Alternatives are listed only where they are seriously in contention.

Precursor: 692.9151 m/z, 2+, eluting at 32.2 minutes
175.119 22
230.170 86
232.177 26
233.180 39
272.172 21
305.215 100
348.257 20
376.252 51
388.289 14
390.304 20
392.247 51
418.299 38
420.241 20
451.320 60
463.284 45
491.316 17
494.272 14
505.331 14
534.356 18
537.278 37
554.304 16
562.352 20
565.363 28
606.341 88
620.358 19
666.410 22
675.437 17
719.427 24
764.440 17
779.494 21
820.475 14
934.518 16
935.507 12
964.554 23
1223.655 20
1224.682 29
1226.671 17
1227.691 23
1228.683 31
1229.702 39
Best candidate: (+304.21)-SVDLTNK(+304.21) - 99%
Modifications: a TMTpro tag on the N-terminus and a TMTpro tag on K7; Theoretical neutral mass: 1383.8219 Da; Intensity explained: 36%; Cleavages seen: 6 of 6; Precursor neutral mass: 1383.816 Da; Termini: one end was not made by the enzyme
What each peak is: y1 451.320, y2 565.363, y3 666.410, y4 779.494, b1 392.247, b2 491.316, b3 606.341, b4 719.427, b5 820.475, b6 934.518, cleaved tag 305.215

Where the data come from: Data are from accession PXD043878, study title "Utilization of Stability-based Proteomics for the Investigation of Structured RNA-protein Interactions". The biological source of the sample is Homo sapiens. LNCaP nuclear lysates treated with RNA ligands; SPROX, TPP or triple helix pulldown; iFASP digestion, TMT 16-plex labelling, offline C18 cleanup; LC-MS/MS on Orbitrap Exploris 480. Sample conditions: strain: LNCaP; material: nuclear lysate. The digest was prepared with trypsin. Instrument used: Orbitrap Exploris 480. Fragmentation used: HCD.